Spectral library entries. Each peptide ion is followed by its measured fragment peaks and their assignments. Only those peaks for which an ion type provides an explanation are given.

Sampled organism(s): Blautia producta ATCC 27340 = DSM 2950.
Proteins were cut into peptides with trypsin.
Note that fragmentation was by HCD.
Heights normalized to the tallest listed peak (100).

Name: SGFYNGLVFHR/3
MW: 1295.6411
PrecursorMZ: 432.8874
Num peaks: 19
110.07 24 imm H
117.07 11 a2
120.08 100 imm F
136.08 50 imm Y
145.06 10 b2
175.12 27 y1
250.12 5 internal-YN-CO
278.11 5 internal-YN
292.13 8 b3
312.18 11 y2
335.13 6 internal-YNG
364.71 5 y6 2+
421.73 6 y7 2+
459.24 28 y3
494.76 6 y8-NH3 2+
558.31 33 y4
671.39 5 y5
728.42 24 y6
842.46 17 y7
Certainty: almost certain, 99%

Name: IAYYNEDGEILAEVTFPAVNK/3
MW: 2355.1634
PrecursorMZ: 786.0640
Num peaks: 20
102.06 26 imm E
120.08 23 imm F
129.10 16 y1-H2O
136.08 26 imm Y
157.13 15 a2
185.13 17 b2
244.13 21 y2-NH3
261.16 24 y2
268.17 12 internal-PAV
314.17 15 internal-LAE
382.21 12 internal-PAVN
528.31 100 y5
675.38 37 y6
737.31 10 b6-NH3
776.43 64 y7
875.50 34 y8
1004.54 26 y9
1055.43 58 b9
1075.57 24 y10
1168.51 55 b10
Certainty: almost certain, 99%